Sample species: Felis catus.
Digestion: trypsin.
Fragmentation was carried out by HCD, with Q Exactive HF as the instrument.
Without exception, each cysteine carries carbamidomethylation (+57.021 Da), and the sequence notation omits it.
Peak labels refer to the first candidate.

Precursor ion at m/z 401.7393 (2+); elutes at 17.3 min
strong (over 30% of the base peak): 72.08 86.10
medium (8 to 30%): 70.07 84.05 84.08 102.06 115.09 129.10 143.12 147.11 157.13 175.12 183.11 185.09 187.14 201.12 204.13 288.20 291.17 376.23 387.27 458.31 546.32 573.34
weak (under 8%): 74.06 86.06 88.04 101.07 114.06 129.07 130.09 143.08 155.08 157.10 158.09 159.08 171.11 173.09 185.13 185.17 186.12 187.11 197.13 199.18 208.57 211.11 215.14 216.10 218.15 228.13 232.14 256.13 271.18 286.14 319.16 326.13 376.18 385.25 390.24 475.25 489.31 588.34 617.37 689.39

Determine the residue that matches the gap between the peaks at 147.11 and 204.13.
The step is 57.02; glycine (G) has residue mass 57.02 and matches it.

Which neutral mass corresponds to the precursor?
The m/z less the proton mass (1.00728), all multiplied by 2, is 801.464 Da.

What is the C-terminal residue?
K, that is, lysine.

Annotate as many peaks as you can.
147.11	y(1)
204.13	y(2)
319.16	y(3)
376.18	y(4)
475.25	y(5)
588.34	y(6)
689.39	y(7)
215.14	b(2)
129.10	y(1)-H2O
130.09	y(1)-NH3
186.12	y(2)-H2O
187.11	y(2)-NH3
197.13	b(2)-H2O
187.14	a(2)
72.08	Imm-V
74.06	Imm-T
84.08	Imm-K-NH3
86.10	Imm-L/I
88.04	Imm-D

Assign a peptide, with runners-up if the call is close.
- LTIVGDGK, 0.99

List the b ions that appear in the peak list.
b2.